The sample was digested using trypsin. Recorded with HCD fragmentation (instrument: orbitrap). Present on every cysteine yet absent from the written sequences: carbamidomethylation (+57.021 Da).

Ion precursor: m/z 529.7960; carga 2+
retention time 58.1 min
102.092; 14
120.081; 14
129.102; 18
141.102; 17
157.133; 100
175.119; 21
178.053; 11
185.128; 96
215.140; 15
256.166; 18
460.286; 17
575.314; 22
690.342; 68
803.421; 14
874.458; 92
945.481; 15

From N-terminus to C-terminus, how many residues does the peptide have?
10 residues long.

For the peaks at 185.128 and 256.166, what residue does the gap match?
Observed difference: 71.038. Matching residue: alanine (A). Residue mass: 71.037.

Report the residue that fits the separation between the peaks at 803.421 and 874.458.
Difference 71.037, in line with alanine (A) (residue mass 71.037).

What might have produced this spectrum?
LAALDDALTR
Probability correct: 0.99
Other possibilities: none

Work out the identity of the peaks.
y1 +R at 175.119; y4 +ALT at 460.286; y5 +D at 575.314; y6 +D at 690.342; y7 +L at 803.421; y8 +A at 874.458; b2 +LA at 185.128; b3 +A at 256.166; a2 at 157.133; LT internal at 215.140

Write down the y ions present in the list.
y1, y4, y5, y6, y7 and y8.

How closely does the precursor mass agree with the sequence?
The calculated value is m/z 529.7957, and the resulting error is +0.6 ppm.